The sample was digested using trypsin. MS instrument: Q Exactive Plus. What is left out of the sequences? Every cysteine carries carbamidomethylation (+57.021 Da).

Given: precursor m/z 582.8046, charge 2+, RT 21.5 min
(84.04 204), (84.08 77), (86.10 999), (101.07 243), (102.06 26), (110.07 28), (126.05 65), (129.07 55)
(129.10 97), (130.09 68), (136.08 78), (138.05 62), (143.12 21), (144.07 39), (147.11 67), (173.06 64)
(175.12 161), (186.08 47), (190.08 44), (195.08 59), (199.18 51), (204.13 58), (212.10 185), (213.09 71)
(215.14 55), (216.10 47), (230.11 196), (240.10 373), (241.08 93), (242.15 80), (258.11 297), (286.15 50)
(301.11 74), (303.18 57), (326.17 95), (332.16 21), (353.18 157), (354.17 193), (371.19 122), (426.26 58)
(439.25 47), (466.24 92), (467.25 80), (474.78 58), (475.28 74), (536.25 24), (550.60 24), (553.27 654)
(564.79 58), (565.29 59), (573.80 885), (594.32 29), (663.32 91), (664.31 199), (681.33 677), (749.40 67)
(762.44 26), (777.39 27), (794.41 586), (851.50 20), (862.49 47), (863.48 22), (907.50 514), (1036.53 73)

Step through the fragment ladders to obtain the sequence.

Precursor record: m/z 582.8046 | charge 2+ | neutral mass 1163.595 Da.

y ladder, read from the C-terminal end, beginning with water plus a proton (19.018):
y1 175.12: +156.10 = R
y2 303.18: +128.06 = Q
y3 466.24: +163.06 = Y
y4 553.27: +87.03 = S
y5 681.33: +128.06 = Q
y6 794.41: +113.08 = L/I
y7 907.50: +113.09 = L/I
y8 1036.53: +129.03 = E
Gap between the last y ion and the whole peptide (MH+): 128.07 = Q

Take a proton (1.007) as the start and read the b series from the N-terminus:
b2 258.11: +257.10 = a gap (could be A + W, or C(+57.02) + P, or E + Q, in either order)
b3 371.19: +113.08 = L/I

The peptide comes out as QEILQSYQR, calculated mass 1163.593 Da. The masses do not tell L from I, so that choice is not read from the ladders.

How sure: 99%
Assigned peaks: {"84.04": "E-H2O immonium", "86.10": "L/I immonium", "101.07": "a1", "102.06": "E immonium", "136.08": "Y immonium", "175.12": "y1", "216.10": "internal-QS", "230.11": "a2", "240.10": "b2-H2O", "241.08": "b2-NH3", "242.15": "internal-LQ", "258.11": "b2", "286.15": "y2-NH3", "303.18": "y2", "332.16": "y5-H2O²⁺", "353.18": "b3-H2O", "354.17": "b3-NH3", "371.19": "b3", "466.24": "y3", "467.25": "b4-NH3", "553.27": "y4", "573.80": "p-H2O²⁺", "594.32": "b5-H2O", "663.32": "y5-H2O", "664.31": "y5-NH3", "681.33": "y5", "777.39": "y6-NH3", "794.41": "y6", "907.50": "y7", "1036.53": "y8"}